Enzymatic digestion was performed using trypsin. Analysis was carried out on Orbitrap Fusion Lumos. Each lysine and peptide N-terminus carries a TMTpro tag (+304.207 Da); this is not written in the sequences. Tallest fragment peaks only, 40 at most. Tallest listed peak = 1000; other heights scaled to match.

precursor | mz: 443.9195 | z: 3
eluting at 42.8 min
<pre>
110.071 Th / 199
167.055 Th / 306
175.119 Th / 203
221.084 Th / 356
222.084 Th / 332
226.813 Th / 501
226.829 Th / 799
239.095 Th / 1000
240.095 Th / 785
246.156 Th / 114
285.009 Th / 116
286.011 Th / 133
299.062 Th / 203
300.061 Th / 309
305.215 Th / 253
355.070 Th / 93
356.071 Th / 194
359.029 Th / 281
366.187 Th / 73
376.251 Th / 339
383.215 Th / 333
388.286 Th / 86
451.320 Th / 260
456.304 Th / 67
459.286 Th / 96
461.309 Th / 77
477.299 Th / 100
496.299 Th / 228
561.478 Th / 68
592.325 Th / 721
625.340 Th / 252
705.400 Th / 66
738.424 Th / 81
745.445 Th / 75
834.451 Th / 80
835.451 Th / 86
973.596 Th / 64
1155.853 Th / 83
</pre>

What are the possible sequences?
ATDIEIHAR
Confidence: 99%

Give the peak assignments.
175.119 → y1
246.156 → y2
383.215 → y3
496.299 → y4
625.340 → y5
738.424 → y6
376.251 → b1
477.299 → b2
592.325 → b3
834.451 → b5
366.187 → y3-17
459.286 → b2-18
110.071 → H immonium
305.215 → tag ion